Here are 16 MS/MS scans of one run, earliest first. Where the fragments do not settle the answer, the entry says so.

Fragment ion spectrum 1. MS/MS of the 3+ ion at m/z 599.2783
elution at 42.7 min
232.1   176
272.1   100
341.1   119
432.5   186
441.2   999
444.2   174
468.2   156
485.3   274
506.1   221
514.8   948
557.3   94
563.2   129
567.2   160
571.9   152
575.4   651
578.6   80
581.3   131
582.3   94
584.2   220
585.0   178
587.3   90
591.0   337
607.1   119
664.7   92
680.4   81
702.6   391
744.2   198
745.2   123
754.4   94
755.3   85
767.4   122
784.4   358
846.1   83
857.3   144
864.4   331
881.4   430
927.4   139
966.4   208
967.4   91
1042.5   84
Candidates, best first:
1. MADDAGAAGGPGGPGGPGLGGR picked at isotope +1 (confidence 55%)
Peak labels: 232.1 -> y2, 441.2 -> y11(2+) or y5-H2O, 514.8 -> b13(2+), 563.2 -> b14(2+), 767.4 -> y9, 881.4 -> y11

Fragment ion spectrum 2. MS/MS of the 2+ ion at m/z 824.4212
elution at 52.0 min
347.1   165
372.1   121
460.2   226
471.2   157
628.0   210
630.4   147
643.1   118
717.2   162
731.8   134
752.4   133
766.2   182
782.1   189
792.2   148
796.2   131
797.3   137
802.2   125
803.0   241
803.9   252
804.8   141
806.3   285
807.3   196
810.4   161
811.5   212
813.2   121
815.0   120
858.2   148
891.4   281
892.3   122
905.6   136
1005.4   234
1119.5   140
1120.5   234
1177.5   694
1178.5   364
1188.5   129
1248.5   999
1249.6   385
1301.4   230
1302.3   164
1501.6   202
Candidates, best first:
1. VSNVAGDNACSGILTVK (confidence 99%)
Peak labels: 347.1 -> y3, 372.1 -> a4, 460.2 -> y4, 471.2 -> b5, 630.4 -> y6, 643.1 -> b7, 731.8 -> y15(2+), 891.4 -> y9, 892.3 -> y9 isotope, 1005.4 -> y10, 1120.5 -> y11, 1177.5 -> y12, 1178.5 -> y12 isotope, 1188.5 -> b13, 1248.5 -> y13, 1249.6 -> y13 isotope, 1301.4 -> b14, 1302.3 -> b14 isotope, 1501.6 -> b16

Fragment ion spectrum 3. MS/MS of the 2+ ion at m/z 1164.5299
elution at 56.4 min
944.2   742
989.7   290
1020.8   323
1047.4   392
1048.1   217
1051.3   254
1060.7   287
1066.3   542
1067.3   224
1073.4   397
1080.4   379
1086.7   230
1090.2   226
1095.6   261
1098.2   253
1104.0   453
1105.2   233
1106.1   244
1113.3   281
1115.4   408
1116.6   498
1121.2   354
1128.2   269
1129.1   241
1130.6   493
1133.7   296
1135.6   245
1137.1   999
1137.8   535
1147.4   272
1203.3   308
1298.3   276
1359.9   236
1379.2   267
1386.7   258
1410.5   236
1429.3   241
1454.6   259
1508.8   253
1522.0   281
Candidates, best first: none found

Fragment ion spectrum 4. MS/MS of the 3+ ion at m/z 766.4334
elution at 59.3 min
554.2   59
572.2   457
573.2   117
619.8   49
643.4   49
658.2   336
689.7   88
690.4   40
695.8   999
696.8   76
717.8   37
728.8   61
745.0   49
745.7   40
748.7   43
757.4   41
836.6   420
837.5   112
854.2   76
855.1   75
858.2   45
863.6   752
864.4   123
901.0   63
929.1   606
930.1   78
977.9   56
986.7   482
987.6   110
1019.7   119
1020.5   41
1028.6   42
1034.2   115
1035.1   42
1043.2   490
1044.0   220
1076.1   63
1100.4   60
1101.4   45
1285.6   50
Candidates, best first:
1. LVIN[Deamidated]GKPITIFQERDPTNIK (confidence 45%)
2. LVINGKPITIFQ[Deamidated]ERDPTNIK (confidence 35%)
Peak labels for the first candidate: 554.2 -> y5-H2O, 572.2 -> y5, 573.2 -> y5 isotope, 658.2 -> y17(3+), 689.7 -> y18-H2O(3+), 695.8 -> y18(3+), 728.8 -> y19(3+), 836.6 -> y14(2+) or b8, 863.6 -> b15(2+), 929.1 -> y16(2+), 986.7 -> y17(2+), 1019.7 -> b18(2+), 1034.2 -> y18-H2O(2+), 1043.2 -> y18(2+), 1076.1 -> b19(2+), 1100.4 -> y9, 1101.4 -> y9 isotope

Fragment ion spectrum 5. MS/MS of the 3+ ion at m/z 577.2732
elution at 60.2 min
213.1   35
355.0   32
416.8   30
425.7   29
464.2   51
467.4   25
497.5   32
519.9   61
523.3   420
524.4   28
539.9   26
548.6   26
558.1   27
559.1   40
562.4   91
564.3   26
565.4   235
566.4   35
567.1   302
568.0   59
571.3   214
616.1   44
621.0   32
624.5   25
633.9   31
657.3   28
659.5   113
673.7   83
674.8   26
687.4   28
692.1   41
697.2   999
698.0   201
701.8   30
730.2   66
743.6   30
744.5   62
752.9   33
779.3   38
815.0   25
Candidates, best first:
1. KGADIMYTGTLDCWR (confidence 40%)
Peak labels: 355.0 -> b4-NH3, 425.7 -> y7(2+), 464.2 -> y3, 567.1 -> b11-H2O(2+), 571.3 -> parent-H2O(3+), 616.1 -> b6, 692.1 -> y5, 779.3 -> b7

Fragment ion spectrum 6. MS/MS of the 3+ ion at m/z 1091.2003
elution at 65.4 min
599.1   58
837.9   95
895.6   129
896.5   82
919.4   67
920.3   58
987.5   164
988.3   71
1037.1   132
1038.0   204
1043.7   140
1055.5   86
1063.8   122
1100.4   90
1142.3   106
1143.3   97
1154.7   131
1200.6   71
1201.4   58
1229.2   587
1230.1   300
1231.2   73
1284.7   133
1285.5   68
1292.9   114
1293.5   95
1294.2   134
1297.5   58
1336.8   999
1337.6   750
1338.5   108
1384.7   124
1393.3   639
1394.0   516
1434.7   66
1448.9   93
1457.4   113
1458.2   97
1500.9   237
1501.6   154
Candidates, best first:
1. AAQSQLSQGDLVVAIDGVNTDTM[Oxidation]THLEAQNK picked at isotope +1 (confidence 90%)
Peak labels: 599.1 -> b6, 837.9 -> y15(2+), 895.6 -> y16(2+), 987.5 -> y18(2+), 1037.1 -> y19(2+), 1043.7 -> y29(3+), 1200.6 -> y22(2+), 1229.2 -> y23(2+), 1293.5 -> y24(2+), 1297.5 -> b13, 1336.8 -> y25(2+), 1393.3 -> y26(2+), 1457.4 -> y27(2+), 1500.9 -> y28(2+), 1501.6 -> y13-NH3

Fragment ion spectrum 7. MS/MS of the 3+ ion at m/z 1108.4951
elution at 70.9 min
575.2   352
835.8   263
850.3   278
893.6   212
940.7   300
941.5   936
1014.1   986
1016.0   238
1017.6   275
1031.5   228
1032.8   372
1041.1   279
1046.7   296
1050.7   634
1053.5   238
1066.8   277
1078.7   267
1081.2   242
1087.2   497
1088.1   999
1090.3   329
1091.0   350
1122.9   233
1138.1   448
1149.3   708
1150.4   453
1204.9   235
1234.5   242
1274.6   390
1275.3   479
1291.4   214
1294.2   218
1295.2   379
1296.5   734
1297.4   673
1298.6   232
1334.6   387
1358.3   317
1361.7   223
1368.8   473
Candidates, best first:
1. EAEEEFWQNQHPQPYIFPDSPGGTSFER picked at isotope +1 (confidence 25%)
2. EAEEEFWQNQHPQ[Deamidated]PYIFPDSPGGTSFER (confidence 10%)
3. EAEEEFWQNQ[Deamidated]HPQPYIFPDSPGGTSFER (confidence 10%)
4. EAEEEFWQN[Deamidated]QHPQPYIFPDSPGGTSFER (confidence 10%)
Peak labels for the first candidate: 575.2 -> y11(2+), 835.8 -> y15(2+), 850.3 -> y8, 1014.1 -> b16(2+), 1087.2 -> b17(2+), 1149.3 -> y11, 1150.4 -> y11 isotope, 1291.4 -> b10, 1296.5 -> y12, 1297.4 -> y12 isotope

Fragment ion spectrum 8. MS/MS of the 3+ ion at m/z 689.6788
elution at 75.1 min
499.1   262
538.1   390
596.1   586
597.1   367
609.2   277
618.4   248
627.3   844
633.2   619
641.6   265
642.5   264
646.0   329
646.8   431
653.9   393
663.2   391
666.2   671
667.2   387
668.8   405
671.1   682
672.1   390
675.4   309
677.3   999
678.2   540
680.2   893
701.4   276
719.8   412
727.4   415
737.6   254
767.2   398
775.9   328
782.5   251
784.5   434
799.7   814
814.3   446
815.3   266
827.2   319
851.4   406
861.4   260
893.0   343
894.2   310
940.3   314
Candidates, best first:
1. GITNLCVIGGDGSLTGADTFR (confidence 90%)
Peak labels: 499.1 -> b5, 538.1 -> y4, 609.2 -> y5, 618.4 -> y13-H2O(2+), 627.3 -> y13(2+), 666.2 -> y6, 701.4 -> b15(2+) or b7, 767.2 -> y7, 814.3 -> b8, 815.3 -> b8 isotope

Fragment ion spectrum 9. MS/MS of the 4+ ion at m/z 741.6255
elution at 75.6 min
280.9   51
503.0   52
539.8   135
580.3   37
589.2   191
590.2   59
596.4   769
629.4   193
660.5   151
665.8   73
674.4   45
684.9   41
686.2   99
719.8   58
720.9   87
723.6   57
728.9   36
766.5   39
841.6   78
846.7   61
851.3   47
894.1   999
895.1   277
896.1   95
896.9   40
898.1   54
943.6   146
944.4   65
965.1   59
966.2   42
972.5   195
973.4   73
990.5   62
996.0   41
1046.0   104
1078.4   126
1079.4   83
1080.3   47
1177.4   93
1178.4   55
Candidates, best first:
1. YASICQQNGIVPIVEPEILPDGDHDLK (confidence 90%)
Peak labels: 539.8 -> b10(2+), 589.2 -> b11(2+), 596.4 -> y16(3+), 629.4 -> y17(3+), 894.1 -> y16(2+), 943.6 -> y17(2+), 965.1 -> b9, 966.2 -> b9 isotope, 1078.4 -> b10, 1079.4 -> b10 isotope, 1177.4 -> b11, 1178.4 -> b11 isotope

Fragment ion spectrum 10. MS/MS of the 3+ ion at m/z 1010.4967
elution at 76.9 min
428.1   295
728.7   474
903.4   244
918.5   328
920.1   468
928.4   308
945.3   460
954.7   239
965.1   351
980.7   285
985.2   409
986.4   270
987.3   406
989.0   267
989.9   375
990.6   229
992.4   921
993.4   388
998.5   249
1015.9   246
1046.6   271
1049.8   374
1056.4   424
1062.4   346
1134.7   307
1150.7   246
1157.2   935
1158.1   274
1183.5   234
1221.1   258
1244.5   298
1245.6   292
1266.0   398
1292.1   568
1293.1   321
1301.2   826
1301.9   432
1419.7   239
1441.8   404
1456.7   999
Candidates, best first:
1. SKIVEYLQSYDEITAMTGDGVNDAPALK picked at isotope +1 (confidence 60%)
2. SKIVEYLQ[Deamidated]SYDEITAMTGDGVNDAPALK (confidence 20%)
Peak labels for the first candidate: 428.1 -> y4 or b4, 987.3 -> b17(2+), 990.6 -> y19(2+), 1015.9 -> b18(2+), 1056.4 -> y11, 1150.7 -> b21(2+), 1183.5 -> a10, 1266.0 -> b23(2+), 1292.1 -> b24-H2O(2+) or y24-H2O(2+), 1301.2 -> y24(2+) or b24(2+), 1441.8 -> b27(2+)

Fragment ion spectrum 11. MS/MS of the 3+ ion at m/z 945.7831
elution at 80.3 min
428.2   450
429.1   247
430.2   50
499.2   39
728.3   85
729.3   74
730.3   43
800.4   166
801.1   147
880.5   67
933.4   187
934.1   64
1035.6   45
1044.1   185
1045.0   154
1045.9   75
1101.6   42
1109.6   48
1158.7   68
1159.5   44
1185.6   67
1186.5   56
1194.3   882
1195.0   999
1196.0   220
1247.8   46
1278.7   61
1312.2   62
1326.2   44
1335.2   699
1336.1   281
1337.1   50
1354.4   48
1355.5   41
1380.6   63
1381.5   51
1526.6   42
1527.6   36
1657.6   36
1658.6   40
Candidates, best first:
1. IVEYLQSYDEITAMTGDGVNDAPALK, carrying a sodium ion in place of a proton (+21.982 Da) at an undetermined site (confidence 40%)
Peak labels: 428.2 -> y4, 499.2 -> y5, 728.3 -> y7, 1109.6 -> y21(2+), 1247.8 -> y23(2+), 1312.2 -> y24(2+)

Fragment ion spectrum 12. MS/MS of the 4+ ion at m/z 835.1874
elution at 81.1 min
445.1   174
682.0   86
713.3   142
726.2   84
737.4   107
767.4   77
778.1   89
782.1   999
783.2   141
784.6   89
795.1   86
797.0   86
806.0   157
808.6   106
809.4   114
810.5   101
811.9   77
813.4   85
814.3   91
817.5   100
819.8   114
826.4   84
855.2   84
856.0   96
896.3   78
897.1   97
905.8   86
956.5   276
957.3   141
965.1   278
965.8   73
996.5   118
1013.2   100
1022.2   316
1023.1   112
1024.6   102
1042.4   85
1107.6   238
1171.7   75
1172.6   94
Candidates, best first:
1. VIHDNFGIVEGLMTTVHAITATQKTVDGPSGK picked at isotope +1 (confidence 90%)
Peak labels: 445.1 -> y5, 682.0 -> y20(3+), 726.2 -> b6, 737.4 -> y15(2+), 806.0 -> y16(2+), 855.2 -> b16-H2O(2+) or y17(2+), 896.3 -> b8, 956.5 -> y19(2+), 965.1 -> b27(3+), 1022.2 -> y20(2+), 1024.6 -> b19(2+), 1042.4 -> y30(3+)

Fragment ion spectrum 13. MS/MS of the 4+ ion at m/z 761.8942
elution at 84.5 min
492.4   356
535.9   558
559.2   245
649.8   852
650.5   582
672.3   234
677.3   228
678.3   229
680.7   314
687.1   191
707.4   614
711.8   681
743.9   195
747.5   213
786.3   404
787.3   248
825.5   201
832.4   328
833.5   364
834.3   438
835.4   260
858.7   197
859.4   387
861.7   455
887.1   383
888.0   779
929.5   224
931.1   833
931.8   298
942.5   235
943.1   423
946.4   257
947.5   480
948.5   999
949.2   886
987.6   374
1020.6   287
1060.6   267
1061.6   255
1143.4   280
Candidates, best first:
1. TVPPAVTGVTFLSGGQSEEEASINLNAINK picked at isotope +1 (confidence 70%)
2. TVPPAVTGVTFLSGGQSEEEASIN[Deamidated]LNAINK (confidence 15%)
Peak labels for the first candidate: 559.2 -> y5, 672.3 -> y6, 786.3 -> y7, 787.3 -> y7 isotope, 859.4 -> y16(2+), 929.5 -> b19(2+), 931.1 -> y18(2+), 987.6 -> y19(2+), 1020.6 -> b21-H2O(2+)

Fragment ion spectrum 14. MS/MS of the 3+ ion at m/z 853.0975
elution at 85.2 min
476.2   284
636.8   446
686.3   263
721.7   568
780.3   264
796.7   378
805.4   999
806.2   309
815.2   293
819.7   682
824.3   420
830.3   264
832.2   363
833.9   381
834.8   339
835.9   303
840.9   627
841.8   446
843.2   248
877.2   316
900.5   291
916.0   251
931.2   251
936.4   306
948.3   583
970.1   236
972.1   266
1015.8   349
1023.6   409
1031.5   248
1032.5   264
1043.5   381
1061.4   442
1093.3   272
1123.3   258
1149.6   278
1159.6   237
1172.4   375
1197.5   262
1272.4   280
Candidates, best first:
1. TNVGDEGGFAPNILENNEALELLK (confidence 90%)
Peak labels: 636.8 -> b13(2+), 686.3 -> y6, 805.4 -> y14(2+), 815.2 -> y7 or b16(2+), 840.9 -> y15(2+), 877.2 -> b9, 931.2 -> b10-NH3, 936.4 -> b18(2+), 948.3 -> b10, 972.1 -> b19(2+), 1043.5 -> y9, 1093.3 -> b21(2+) or y20(2+), 1149.6 -> b22(2+), 1159.6 -> b12, 1172.4 -> y10, 1272.4 -> b13

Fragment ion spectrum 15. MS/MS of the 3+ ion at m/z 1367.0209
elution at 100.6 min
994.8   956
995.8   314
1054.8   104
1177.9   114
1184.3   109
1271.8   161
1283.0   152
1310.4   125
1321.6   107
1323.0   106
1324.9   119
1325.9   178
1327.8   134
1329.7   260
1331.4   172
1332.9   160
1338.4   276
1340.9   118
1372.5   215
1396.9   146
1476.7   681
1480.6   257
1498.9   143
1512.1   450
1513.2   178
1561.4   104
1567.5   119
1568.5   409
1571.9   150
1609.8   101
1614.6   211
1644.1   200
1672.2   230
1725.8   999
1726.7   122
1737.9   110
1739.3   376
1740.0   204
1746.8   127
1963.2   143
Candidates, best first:
1. YSVWIGGSILASLSTFQQMWITKQEYDEAGPSIVHR picked at isotope +1 (confidence 30%)
2. YSVWIGGSILASLSTFQQMWITKQ[Deamidated]EYDEAGPSIVHR (confidence 10%)
3. YSVWIGGSILASLSTFQQ[Deamidated]MWITKQEYDEAGPSIVHR (confidence 5%)
4. YSVWIGGSILASLSTFQ[Deamidated]QMWITKQEYDEAGPSIVHR (confidence 5%)
Peak labels for the first candidate: 1329.7 -> b13-H2O, 1332.9 -> y22(2+), 1372.5 -> y12, 1476.7 -> y25(2+), 1512.1 -> y26(2+), 1567.5 -> b27(2+), 1568.5 -> y27(2+), 1725.8 -> y31(2+)

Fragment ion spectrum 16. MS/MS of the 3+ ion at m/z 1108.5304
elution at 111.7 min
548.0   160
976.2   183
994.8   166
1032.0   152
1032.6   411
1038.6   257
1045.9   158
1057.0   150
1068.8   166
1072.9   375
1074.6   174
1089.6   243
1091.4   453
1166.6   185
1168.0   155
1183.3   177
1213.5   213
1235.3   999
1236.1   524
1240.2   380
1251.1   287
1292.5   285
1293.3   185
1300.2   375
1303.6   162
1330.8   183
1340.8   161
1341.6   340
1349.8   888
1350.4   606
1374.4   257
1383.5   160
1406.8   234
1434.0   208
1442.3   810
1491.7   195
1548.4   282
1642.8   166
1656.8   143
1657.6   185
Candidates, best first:
1. VEIVAINDPFIDLN[Deamidated]YMVYMFQYDSTHGK (confidence 50%)
2. VEIVAIN[Deamidated]DPFIDLNYMVYMFQYDSTHGK (confidence 20%)
3. VEIVAINDPFIDLNYMVYMFQ[Deamidated]YDSTHGK (confidence 5%)
Peak labels for the first candidate: 1032.6 -> y26(3+), 1057.0 -> y17(2+), 1213.5 -> y10, 1235.3 -> y20(2+), 1340.8 -> b22(2+), 1349.8 -> y22(2+), 1406.8 -> y23(2+), 1442.3 -> y24(2+), 1491.7 -> y25(2+), 1548.4 -> y26(2+)

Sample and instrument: The digest was prepared with trypsin. Fragmented by CID. Fragments were measured at unit resolution, so match them within 0.5 m/z.